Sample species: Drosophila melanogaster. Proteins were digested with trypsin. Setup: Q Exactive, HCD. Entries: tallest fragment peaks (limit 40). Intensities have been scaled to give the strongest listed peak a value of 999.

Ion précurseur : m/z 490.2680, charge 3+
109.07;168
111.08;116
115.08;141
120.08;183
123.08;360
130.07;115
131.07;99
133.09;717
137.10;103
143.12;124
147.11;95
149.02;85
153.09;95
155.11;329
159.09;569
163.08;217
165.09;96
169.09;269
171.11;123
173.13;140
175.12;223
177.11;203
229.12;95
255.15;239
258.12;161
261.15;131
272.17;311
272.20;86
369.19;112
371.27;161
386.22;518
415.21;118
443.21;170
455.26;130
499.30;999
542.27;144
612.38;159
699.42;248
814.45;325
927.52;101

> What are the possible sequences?
GGAWAVLDSLINPR
Assignment confidence: very strong, 99%

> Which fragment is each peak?
  143.12 AV-28 internal
  159.09 imm. W
  171.11 AV internal
  175.12 y1
  229.12 LD internal
  255.15 y2-17
  258.12 AW internal
  272.17 y2
  369.19 y3-17
  386.22 y3
  415.21 a5
  443.21 b5
  455.26 y8-18(2+)
  499.30 y4
  542.27 b6
  612.38 y5
  699.42 y6
  814.45 y7